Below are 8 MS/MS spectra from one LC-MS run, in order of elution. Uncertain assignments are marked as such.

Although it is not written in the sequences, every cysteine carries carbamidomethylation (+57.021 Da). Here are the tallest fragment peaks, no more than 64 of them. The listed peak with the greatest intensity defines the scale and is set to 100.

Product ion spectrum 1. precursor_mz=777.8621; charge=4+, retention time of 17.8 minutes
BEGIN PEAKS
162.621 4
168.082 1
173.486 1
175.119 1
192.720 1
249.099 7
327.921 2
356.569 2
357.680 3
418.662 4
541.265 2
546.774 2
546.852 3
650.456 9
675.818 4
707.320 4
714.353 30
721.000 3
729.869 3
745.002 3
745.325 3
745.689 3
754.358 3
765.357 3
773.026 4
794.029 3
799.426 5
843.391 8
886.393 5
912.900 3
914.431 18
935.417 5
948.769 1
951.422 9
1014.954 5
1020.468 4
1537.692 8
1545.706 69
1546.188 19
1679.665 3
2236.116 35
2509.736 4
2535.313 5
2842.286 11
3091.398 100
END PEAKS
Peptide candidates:
1. QHSKQDEVKQEYEETPTHAEPQGEQR (prob. 90%)
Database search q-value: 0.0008
Fragment matches: {"y1": 175.119, "y6": 714.353, "y6++": 357.680, "y7": 843.391, "y8": 914.431, "y12++": 675.818, "y15++": 886.393, "y17++": 1014.954, "b2-NH3": 249.099, "b6-NH3": 707.320, "b8-NH3": 935.417, "b17-H2O++": 1020.468}

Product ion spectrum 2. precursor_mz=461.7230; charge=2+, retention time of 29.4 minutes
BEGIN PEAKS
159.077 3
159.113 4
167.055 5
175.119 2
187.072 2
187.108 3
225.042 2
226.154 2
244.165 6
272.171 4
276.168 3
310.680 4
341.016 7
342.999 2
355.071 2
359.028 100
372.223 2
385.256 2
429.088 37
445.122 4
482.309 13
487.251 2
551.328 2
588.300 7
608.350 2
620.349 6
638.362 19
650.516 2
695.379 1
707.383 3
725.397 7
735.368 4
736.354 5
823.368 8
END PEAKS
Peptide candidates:
1. VSSS(+79.97)PLPR (prob. 95%)
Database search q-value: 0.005
Fragment matches: {"y1": 175.119, "y2": 272.171, "y3": 385.256, "y4": 482.309, "y7": 823.368, "b2": 187.108, "y5-H3PO4": 551.328, "y5-H3PO4++": 276.168, "y6-H3PO4": 638.362, "y7-H3PO4": 725.397, "a2": 159.113}

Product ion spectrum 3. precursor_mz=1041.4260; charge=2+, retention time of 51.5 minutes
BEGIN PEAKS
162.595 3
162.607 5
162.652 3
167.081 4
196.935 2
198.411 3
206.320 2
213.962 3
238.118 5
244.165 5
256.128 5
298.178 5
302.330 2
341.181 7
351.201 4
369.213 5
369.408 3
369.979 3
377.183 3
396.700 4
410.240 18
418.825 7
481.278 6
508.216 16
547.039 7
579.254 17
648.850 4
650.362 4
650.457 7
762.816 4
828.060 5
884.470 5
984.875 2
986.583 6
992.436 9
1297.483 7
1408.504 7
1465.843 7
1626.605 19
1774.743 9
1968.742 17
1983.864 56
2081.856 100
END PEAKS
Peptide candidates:
1. LPSASAEEDEEETDAPS(+79.97)PK (prob. 90%)
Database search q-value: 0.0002
Fragment matches: {"y2": 244.165, "y4": 508.216, "y5": 579.254, "y11": 1297.483, "y14": 1626.605, "y18": 1968.742, "y18++": 984.875, "b3": 298.178, "b4": 369.213, "y4-H3PO4": 410.240, "y5-H3PO4": 481.278, "y12-H2O": 1408.504, "b4-H2O": 351.201, "prec-H3PO4++": 992.436, "prec": 2081.856, "internal-PSA-H2O": 238.118, "internal-PSA": 256.128}

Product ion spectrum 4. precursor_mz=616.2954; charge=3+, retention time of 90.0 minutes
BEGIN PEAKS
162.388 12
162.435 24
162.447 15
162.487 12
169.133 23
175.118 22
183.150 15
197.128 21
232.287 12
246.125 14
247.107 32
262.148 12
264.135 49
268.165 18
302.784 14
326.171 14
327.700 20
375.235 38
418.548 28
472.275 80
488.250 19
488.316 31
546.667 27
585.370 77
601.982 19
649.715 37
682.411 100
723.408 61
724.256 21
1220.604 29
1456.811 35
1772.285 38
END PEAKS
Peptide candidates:
1. QYPVAYGTQSS(+79.97)PILSR (prob. 80%)
2. QYPVAYGTQS(+79.97)SPILSR (prob. 5%)
Fragment matches (first sequence): {"y1": 175.118, "y2": 262.148, "y3": 375.235, "y4": 488.316, "y5": 585.370, "b4": 488.250, "y6-H3PO4++": 327.700, "a2": 264.135, "internal-PVA": 268.165}

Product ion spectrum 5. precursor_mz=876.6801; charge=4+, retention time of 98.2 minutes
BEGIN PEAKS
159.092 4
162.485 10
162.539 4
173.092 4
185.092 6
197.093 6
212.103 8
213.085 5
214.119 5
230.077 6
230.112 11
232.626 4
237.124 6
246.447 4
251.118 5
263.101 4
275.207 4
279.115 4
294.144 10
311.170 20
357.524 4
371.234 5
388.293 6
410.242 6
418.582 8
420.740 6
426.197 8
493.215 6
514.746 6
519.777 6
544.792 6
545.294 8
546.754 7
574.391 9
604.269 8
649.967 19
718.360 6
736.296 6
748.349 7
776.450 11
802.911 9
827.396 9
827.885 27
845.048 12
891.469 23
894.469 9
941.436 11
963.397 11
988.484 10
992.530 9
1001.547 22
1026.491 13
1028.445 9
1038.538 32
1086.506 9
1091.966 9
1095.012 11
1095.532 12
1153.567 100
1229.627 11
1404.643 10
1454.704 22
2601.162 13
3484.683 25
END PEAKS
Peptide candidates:
1. QTVVNSCGTVGLVHAVANNQDSVDFDSDSVLKK (prob. 90%)
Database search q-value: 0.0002
Fragment matches: {"y2": 275.207, "y3": 388.293, "y5": 574.391, "y7": 776.450, "y8": 891.469, "y9": 1038.538, "y9++": 519.777, "y10": 1153.567, "y13": 1454.704, "y17++": 941.436, "y19++": 1026.491, "y20++": 1095.012, "y23++": 1229.627, "b2": 230.112, "b2-H2O": 212.103, "b2-NH3": 213.085, "b3-H2O": 311.170, "b4-H2O": 410.242, "b11-NH3": 1086.506, "b14-NH3++": 718.360, "b16-H2O++": 802.911, "internal-VN": 214.119, "internal-DF": 263.101}

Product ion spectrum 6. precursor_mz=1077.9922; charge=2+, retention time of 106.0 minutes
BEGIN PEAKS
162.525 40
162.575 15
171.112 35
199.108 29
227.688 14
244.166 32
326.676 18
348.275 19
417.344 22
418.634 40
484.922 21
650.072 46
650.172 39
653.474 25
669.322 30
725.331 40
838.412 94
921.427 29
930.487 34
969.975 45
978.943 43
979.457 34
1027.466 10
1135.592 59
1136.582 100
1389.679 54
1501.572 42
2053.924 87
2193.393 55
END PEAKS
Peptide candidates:
1. TPPQTGSPSS(+79.97)PTVLSCFSPK (prob. 65%)
2. TPPQTGSPS(+79.97)SPTVLSCFSPK (prob. 15%)
3. TPPQTGS(+79.97)PSSPTVLSCFSPK (prob. 5%)
Fragment matches (first sequence): {"y2": 244.166, "y6": 725.331, "y7": 838.412, "y10": 1135.592, "y18++": 978.943, "y19": 2053.924, "y19++": 1027.466, "b2": 199.108, "b7": 669.322, "a2": 171.112}

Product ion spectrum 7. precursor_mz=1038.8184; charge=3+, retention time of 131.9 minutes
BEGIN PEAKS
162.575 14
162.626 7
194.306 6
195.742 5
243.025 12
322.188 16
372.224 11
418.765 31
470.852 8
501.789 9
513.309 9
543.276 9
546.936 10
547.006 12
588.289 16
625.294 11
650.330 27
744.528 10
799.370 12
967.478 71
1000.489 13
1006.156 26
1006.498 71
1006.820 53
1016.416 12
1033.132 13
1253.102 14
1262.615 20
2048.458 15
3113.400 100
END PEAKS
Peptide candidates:
1. ASAGLLLS(+79.97)GPGRSMDMDISHATQISSEFR (prob. 25%)
2. ASAGLLLSGPGRS(+79.97)MDMDISHATQISSEFR (prob. 25%)
3. AS(+79.97)AGLLLSGPGRSMDMDISHATQISSEFR (prob. 5%)
Fragment matches (first sequence): {"y2": 322.188, "y5": 625.294, "y8": 967.478, "y10++": 588.289, "y11": 1262.615, "b6": 513.309, "prec-H3PO4+++": 1006.156, "prec-NH3+++": 1033.132, "prec-H3PO4+++ iso1": 1006.498}

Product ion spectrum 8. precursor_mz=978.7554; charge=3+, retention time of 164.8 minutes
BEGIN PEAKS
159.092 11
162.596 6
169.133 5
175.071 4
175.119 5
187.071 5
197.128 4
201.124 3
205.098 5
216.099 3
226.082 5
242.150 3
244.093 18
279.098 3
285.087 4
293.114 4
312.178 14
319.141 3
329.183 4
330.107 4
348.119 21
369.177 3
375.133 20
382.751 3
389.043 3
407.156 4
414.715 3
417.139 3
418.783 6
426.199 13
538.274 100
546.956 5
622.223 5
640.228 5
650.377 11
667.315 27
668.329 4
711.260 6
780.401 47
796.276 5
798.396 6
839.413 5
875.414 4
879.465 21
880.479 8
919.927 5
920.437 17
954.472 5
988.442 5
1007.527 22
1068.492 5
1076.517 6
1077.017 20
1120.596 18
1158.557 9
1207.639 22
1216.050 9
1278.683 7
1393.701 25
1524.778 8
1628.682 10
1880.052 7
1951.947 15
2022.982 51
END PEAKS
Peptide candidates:
1. SSS(+79.97)YDYEALDQAMDASLQVLEPEHR (prob. 60%)
2. SSSYDY(+79.97)EALDQAMDASLQVLEPEHR (prob. 30%)
Fragment matches (first sequence): {"y1": 175.119, "y2": 312.178, "y4": 538.274, "y5": 667.315, "y6": 780.401, "y7": 879.465, "y8": 1007.527, "y9": 1120.596, "y10": 1207.639, "y11": 1278.683, "y12": 1393.701, "y14++": 798.396, "y16++": 919.927, "y17": 1951.947, "y18": 2022.982, "y19++": 1076.517, "b2": 175.071, "b3-H3PO4": 244.093, "b4-H3PO4": 407.156, "internal-DA": 187.071, "internal-SL": 201.124, "internal-LQ": 242.150, "internal-YD": 279.098, "internal-YE": 293.114, "internal-SLQ": 329.183}

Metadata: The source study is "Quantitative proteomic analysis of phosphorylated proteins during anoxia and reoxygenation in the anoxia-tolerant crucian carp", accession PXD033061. The sample analysed here came from Carassius carassius. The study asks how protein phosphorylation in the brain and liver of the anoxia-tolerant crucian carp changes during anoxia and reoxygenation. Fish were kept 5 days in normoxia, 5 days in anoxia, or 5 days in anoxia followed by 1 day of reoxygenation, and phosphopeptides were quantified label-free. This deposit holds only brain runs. Digested with trypsin. The experiment used Q Exactive as its mass spectrometer.